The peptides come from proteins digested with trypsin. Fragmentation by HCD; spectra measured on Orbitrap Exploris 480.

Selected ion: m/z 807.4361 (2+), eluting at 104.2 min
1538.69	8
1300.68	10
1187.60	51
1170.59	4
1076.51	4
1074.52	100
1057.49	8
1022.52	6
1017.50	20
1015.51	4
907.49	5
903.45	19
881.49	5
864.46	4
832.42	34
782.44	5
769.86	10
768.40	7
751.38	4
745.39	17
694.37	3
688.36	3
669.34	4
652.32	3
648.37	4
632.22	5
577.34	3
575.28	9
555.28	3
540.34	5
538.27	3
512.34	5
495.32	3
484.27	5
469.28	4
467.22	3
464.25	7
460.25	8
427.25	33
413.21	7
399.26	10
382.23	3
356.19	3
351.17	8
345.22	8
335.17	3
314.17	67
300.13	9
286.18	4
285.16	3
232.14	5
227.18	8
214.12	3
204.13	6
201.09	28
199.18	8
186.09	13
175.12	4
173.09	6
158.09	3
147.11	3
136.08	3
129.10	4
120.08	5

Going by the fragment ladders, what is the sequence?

The precursor at m/z 807.4361 with charge 2+ has a neutral mass of 1612.858 Da.

In the y series, reading runs from the C-terminus and begins at water plus a proton (19.018):
y1 175.12: +156.10 = R
y2 232.14: +57.02 = G
y3 345.22: +113.08 = L/I
y4 460.25: +115.03 = D
y5 575.28: +115.03 = D
y6 688.36: +113.08 = L/I
y7 745.39: +57.03 = G
y8 832.42: +87.03 = S
y9 903.45: +71.03 = A
y10 1017.50: +114.05 = N
y11 1074.52: +57.02 = G
y12 1187.60: +113.08 = L/I
y13 1300.68: +113.08 = L/I
MH+ - last y ion: 313.18 = a gap, not read here

Reading from the N-terminal end, the b series starts at a proton (1.007):
b2 201.09: +200.08 = a gap that fits A + E (order open)
b3 314.17: +113.08 = L/I
b4 427.25: +113.08 = L/I
b5 540.34: +113.09 = L/I
b? 782.44: +242.10 = a gap that fits N + Q (order open)

Together the steps give [gap 200.08]LLLGNASGLDDLGR, with each open stretch written as its mass. Mass does not tell L from I, so L stands for either.

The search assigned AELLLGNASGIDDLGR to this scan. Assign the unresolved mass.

200.08 = AE (calculated 200.080)
Total: 1612.842 Da calculated, 1612.858 Da from the precursor.

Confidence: very likely
Peak annotations: 158.09: y1-NH3, 173.09: a2, 175.12: y1, 199.18: int(LL-CO), 201.09: b2, 227.18: int(LL), 232.14: y2, 285.16: int(LGN), 286.18: a3, 314.17: b3, 345.22: y3, 399.26: a4, 427.25: b4, 460.25: y4, 512.34: a5, 540.34: b5, 575.28: y5, 688.36: y6, 694.37: b7-NH3, 745.39: y7, 782.44: b8, 832.42: y8, 903.45: y9, 1017.50: y10, 1057.49: y11-NH3, 1074.52: y11, 1187.60: y12, 1300.68: y13
Further peaks fit a co-eluting peptide: NANIAAGGVLPMC[Carbamidomethyl]QDTGTAIIM[Oxidation]GK, 3+, precursor 807.06. Ions: 147.11: y1, 186.09: b2, 204.13: y2, 300.13: b3, 351.17: y3, 413.21: b4, 464.25: y4, 555.28: b6, 577.34: y5, 648.37: y6, 768.40: b9, 881.49: b10, 907.49: y9, 1022.52: y10, 1538.69: y14